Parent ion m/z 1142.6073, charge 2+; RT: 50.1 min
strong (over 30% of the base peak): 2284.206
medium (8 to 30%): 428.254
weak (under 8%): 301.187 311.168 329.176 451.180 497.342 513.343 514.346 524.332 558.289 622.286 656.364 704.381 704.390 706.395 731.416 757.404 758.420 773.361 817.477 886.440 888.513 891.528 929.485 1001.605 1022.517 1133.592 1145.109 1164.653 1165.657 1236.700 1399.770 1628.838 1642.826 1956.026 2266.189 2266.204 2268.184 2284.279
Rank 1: NTLVLDTEYAYIALSDKGVAK
Match confidence: very strong, 99%
Explained intensity: 73% | Bonds covered: 10 of 20
Ions assigned: 2284.206 (precursor); 428.254 (b4); 888.513 (y9); 329.176 (b3); 1133.592 (precursor-H2O++); 886.440 (b8); 1001.605 (y10); 817.477 (y8); 656.364 (b6); 704.390 (y7); 1956.026 (y18); 1164.653 (y11); 757.404 (b7); 1628.838 (y15); 311.168 (b3-H2O); 301.187 (a3)

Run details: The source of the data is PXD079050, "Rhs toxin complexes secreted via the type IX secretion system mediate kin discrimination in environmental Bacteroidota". Species: Chryseobacterium nematophagum. Conditions of this sample: material: culture supernatant (secreted proteins); genotype: wild type; time: overnight culture; extract: TCA precipitation. Enzyme used for proteolysis: trypsin. Spectra from timsTOF HT.